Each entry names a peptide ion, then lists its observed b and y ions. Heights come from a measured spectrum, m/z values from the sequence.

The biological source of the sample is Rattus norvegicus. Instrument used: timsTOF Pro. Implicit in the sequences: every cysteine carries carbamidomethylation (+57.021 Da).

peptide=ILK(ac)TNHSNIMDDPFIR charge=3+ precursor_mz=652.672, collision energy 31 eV
m=1207.578 i=28.8 y10
m=1120.546 i=25.7 y9
m=1063.589 i=30.5 b9
m=1006.503 i=18.1 y8
m=950.505 i=30.5 b8
m=921.962 i=52.6 y15++
m=893.419 i=59.7 y7
m=865.420 i=100.0 y14++
m=836.462 i=19.9 b7
m=780.367 i=71.7 y13++
m=762.378 i=56.2 y6
m=749.430 i=11.5 b6
m=729.843 i=42.5 y12++
m=712.846 i=42.5 b12++
m=672.822 i=36.7 y11++
m=655.332 i=39.4 b11++
m=647.351 i=37.2 y5
m=604.292 i=17.3 y10++
m=597.819 i=31.0 b10++
m=532.324 i=62.8 y4
m=532.298 i=30.1 b9++
m=503.755 i=38.9 y8++
m=498.329 i=29.6 b4
m=475.756 i=59.7 b8++
m=447.213 i=40.7 y7++
m=418.735 i=39.8 b7++
m=397.281 i=30.1 b3
m=375.219 i=29.6 b6++
m=324.179 i=42.5 y5++
m=227.175 i=38.9 b2
m=218.139 i=24.8 y3++

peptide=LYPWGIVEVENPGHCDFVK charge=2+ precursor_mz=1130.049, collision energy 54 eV
m=1529.705 i=59.6 y13
m=1202.526 i=50.0 y10
m=1073.483 i=38.5 y9
m=959.440 i=100.0 y8
m=958.503 i=69.2 b8
m=862.388 i=76.9 y7
m=829.461 i=78.9 b7
m=730.392 i=59.6 b6
m=668.307 i=96.1 y5
m=617.308 i=82.7 b5
m=508.277 i=46.1 y4

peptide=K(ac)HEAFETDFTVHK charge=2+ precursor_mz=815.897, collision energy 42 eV
m=1347.622 i=8.9 b11
m=1323.622 i=33.7 y11
m=1248.553 i=56.4 b10
m=1194.579 i=19.8 y10
m=1147.505 i=77.2 b9
m=1123.542 i=88.1 y9
m=1000.437 i=35.6 b8
m=976.473 i=59.4 y8
m=885.410 i=37.6 b7
m=847.431 i=50.5 y7
m=784.362 i=68.3 b6
m=746.383 i=57.4 y6
m=655.320 i=86.1 b5
m=631.356 i=95.1 y5
m=508.251 i=84.2 b4
m=484.288 i=73.3 y4
m=437.214 i=100.0 b3
m=383.240 i=59.4 y3
m=308.172 i=82.2 b2
m=284.172 i=72.3 y2

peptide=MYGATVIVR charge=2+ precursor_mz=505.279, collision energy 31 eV
m=878.509 i=9.7 y8
m=715.446 i=44.7 y7
m=658.425 i=42.7 y6
m=587.388 i=100.0 y5
m=524.217 i=64.1 b5

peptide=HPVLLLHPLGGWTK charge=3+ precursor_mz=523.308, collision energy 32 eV
m=1234.731 i=7.6 y11
m=1134.678 i=34.7 b11
m=1121.647 i=35.6 y10
m=1008.562 i=55.9 y9
m=895.478 i=50.8 y8
m=810.498 i=35.6 b7
m=758.420 i=88.1 y7
m=715.930 i=55.9 y13++
m=673.440 i=59.3 b6
m=667.403 i=78.0 y12++
m=661.367 i=100.0 y6
m=617.869 i=66.1 y11++
m=567.843 i=98.3 b11++
m=561.327 i=100.0 y10++
m=560.355 i=66.9 b5
m=548.283 i=66.9 y5
m=539.332 i=71.2 b10++
m=510.821 i=55.9 b9++
m=454.279 i=78.8 b8++
m=448.243 i=66.1 y8++
m=447.271 i=84.8 b4
m=434.240 i=9.3 y3
m=405.753 i=94.9 b7++
m=379.713 i=100.0 y7++
m=334.187 i=47.5 b3
m=248.160 i=74.6 y2

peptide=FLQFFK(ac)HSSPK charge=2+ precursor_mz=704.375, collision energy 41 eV
m=1260.674 i=16.8 y10
m=1164.584 i=10.9 b9
m=1147.589 i=47.1 y9
m=1077.552 i=37.8 b8
m=1019.531 i=53.8 y8
m=990.520 i=92.4 b7
m=872.462 i=51.3 y7
m=853.461 i=21.9 b6
m=725.394 i=55.5 y6
m=683.355 i=43.7 b5
m=555.289 i=59.7 y5
m=536.287 i=45.4 b4
m=418.230 i=100.0 y4
m=389.218 i=33.6 b3
m=331.198 i=52.1 y3
m=261.160 i=76.5 b2
m=244.166 i=97.5 y2

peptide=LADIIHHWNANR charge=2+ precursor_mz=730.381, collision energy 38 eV
m=1047.523 i=36.8 y8
m=986.521 i=64.2 b8
m=934.439 i=64.2 y7
m=800.441 i=10.4 b7
m=797.380 i=55.7 y6
m=663.382 i=96.2 b6
m=660.321 i=62.3 y5
m=526.324 i=27.4 b5
m=300.155 i=100.0 b3